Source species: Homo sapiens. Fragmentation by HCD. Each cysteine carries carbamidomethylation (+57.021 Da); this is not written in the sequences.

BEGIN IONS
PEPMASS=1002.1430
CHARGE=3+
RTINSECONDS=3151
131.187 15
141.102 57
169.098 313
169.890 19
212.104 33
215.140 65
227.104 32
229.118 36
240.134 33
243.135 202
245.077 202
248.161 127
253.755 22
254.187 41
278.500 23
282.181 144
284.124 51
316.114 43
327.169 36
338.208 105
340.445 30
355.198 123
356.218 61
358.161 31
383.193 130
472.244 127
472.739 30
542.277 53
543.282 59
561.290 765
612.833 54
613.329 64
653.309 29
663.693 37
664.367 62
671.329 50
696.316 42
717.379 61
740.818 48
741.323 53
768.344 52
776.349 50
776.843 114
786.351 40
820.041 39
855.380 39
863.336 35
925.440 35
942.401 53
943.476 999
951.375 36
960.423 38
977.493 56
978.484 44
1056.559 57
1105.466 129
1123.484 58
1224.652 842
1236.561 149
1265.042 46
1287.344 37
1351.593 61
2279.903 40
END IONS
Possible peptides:
- ELLADEDSSYLDEAASAPAIPEGVPTDTK (prob. 99%)
Mods: none; Calculated monoisotopic mass: 3003.4084 Da; Precursor error: -0.4 ppm; Cleavages seen: 15 of 28; Protein match: Charged multivesicular body protein 5 (CHMP5, Q9NZZ3); Location: 173-201; Precursor neutral mass: 3003.407 Da; Order taken from the database: E1-L2, A4-D5, E13-A17, P18-A19, P21-E22, G23-V24, P25-D27, T28-K29
Interpreted peaks: 141.102: int(AP-CO); 169.098: int(AP); 215.140: a2; 227.104: int(PE); 229.118: int(LD); 240.134: int(APA); 243.135: b2; 245.077: int(DE); 248.161: y2; 282.181: int(PAI); 284.124: int(PEG); 316.114: int(ADE); 327.169: int(ASAP); 338.208: b3-H2O; 355.198: int(GVPT); 356.218: b3; 358.161: int(LDE); 383.193: int(PEGV); 472.244: y9++; 542.277: b5; 543.282: y5-H2O; 561.290: y5; 612.833: y12++; 613.329: y12++ isotope; 653.309: b6-H2O; 671.329: b6; 717.379: y7; 768.344: b7-H2O; 786.351: b7; 855.380: b8-H2O; 942.401: b9-H2O; 943.476: y9; 960.423: b9; 1056.559: y10; 1105.466: b10-H2O; 1123.484: b10; 1224.652: y12; 1236.561: b11; 1351.593: b12